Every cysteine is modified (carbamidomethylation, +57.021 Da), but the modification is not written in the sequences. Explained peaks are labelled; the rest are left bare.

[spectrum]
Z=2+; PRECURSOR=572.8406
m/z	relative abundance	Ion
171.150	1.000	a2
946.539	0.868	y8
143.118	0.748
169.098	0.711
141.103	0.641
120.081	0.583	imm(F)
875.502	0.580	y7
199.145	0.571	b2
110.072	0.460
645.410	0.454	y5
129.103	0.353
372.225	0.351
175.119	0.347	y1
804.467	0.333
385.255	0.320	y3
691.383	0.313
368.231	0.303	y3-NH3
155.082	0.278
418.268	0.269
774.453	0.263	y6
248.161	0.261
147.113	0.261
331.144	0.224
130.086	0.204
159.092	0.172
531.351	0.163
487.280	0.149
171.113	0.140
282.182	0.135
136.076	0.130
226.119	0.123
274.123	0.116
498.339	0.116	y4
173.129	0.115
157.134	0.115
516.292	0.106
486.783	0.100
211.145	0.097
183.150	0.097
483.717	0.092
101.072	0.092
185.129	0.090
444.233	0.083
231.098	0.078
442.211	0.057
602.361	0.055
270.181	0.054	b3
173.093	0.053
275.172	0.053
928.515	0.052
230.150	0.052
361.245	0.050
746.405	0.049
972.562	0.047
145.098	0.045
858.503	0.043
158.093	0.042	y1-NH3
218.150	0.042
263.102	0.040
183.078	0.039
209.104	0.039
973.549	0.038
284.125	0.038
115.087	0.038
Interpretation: VVATEFLPLR [99%]
Monoisotopic mass: 1143.6652 Da
Protein's organism: Neurospora crassa
Neutral mass: 1143.667 Da

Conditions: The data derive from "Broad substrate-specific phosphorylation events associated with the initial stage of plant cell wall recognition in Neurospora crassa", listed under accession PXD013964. In terms of species, the sample is from Neurospora crassa. The study asks how Neurospora crassa changes protein phosphorylation in the first minutes after sensing plant cell wall-related sugars. Sucrose-grown wild-type mycelium was starved briefly, then shifted for 2 min to D-galacturonic acid plus L-rhamnose, D-glucose, D-xylose, cellobiose or glucomannodextrins, or kept for 1 h without carbon, with 4 biological replicates. Global proteome and IMAC-enriched phosphoproteome were measured label-free. enzyme=trypsin. Instrument = Q Exactive.